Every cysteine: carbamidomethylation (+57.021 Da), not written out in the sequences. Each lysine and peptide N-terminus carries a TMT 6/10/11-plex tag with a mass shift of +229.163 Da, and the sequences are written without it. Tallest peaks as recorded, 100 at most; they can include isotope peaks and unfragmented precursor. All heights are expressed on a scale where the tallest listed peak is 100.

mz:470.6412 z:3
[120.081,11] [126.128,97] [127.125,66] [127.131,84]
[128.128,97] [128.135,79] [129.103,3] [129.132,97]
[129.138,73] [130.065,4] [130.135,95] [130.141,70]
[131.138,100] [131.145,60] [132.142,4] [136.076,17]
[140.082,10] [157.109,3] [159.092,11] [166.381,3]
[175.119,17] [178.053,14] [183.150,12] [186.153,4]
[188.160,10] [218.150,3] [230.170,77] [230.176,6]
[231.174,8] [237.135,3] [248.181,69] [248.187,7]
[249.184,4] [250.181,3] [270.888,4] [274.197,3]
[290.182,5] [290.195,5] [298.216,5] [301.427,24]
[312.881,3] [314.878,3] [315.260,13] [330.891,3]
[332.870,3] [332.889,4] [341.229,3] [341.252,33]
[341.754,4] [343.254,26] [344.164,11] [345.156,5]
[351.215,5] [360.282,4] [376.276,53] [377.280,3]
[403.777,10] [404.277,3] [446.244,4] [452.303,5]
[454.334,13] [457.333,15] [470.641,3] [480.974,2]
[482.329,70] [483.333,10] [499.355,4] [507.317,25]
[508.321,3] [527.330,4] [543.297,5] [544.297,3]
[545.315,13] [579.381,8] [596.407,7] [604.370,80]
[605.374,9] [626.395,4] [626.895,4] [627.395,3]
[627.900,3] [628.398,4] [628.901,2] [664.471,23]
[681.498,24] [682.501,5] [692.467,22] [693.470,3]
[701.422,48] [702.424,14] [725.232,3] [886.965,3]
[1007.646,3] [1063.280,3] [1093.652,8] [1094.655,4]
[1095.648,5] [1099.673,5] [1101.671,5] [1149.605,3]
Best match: IRPLPPMK
Confidence in the match: 0.99
PTMs: only the fixed ones
Chemical formula: C60[13C]8H118N14[15N]2O13S
Error: +1.7 ppm
Bonds covered: 7 of 7
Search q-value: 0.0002
Taxon: Mus musculus
Precursor neutral mass: 1408.902 Da
Order not fixed by the main ion series: none
Marked peaks:
y1	376.276
y2	507.317
y3	604.370
y4	701.422
y4++	351.215
b1	343.254
b2	499.355
b2++	250.181
b3	596.407
b5++	403.777
b6++	452.303
b2-NH3	482.329
b3-NH3	579.381
b3-NH3++	290.195
b4-NH3	692.467
a1	315.260
precursor+++	470.641
tag ion	230.170
reporter	126.128
reporter	127.125
reporter	127.131
reporter	128.128
reporter	128.135
reporter	129.132
reporter	129.138
reporter	130.135
reporter	130.141
reporter	131.138
reporter	131.145
reporter isotope	132.142
tag ion isotope	231.174
y1 isotope	377.280
b5++ isotope	404.277
b2-NH3 isotope	483.333
y2 isotope	508.321
y3 isotope	605.374
b4-NH3 isotope	693.470
y4 isotope	702.424

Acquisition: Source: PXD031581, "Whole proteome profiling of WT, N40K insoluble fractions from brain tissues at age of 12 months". The sample analysed here came from Mus musculus. The sample: run type: fraction series; material: hippocampus; time: 12 months of age; extract: RIPA-insoluble fraction (8 M urea, 2% SDS); tmt mix: wild type and N40K transgenic; fraction: 33. The sample was digested using trypsin. MS instrument: Q Exactive HF | fragmentation: HCD.